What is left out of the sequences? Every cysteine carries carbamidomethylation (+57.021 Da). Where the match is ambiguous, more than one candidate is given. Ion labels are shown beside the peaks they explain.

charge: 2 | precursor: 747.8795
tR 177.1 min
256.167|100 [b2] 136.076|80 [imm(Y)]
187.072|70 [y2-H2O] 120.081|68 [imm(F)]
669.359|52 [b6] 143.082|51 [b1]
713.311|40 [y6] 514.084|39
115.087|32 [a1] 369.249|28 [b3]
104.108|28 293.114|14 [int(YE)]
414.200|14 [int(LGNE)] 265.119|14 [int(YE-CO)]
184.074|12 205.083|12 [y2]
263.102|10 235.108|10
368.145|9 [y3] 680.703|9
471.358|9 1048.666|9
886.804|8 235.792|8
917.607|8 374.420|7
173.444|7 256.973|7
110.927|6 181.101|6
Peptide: [+43.0058]-VILGNELPTFYEG (prob. 0.90)
Modifications: carbamylation on the N-terminus
Monoisotopic mass: 1493.7402 Da
Precursor error: +2.8 ppm
Bonds covered: 7 of 12
Organism: Nematostella vectensis
Stretches of unproven order: G4-E6, P8-F10, E12-G13

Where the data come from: Species of origin: Nematostella vectensis. Recorded for this sample: material: whole polyps (3 females pooled); strain: North Carolina population; treatment: control (20 °C, normal conditions). Proteolysis: trypsin. Spectra from Q Exactive, fragmentation method HCD.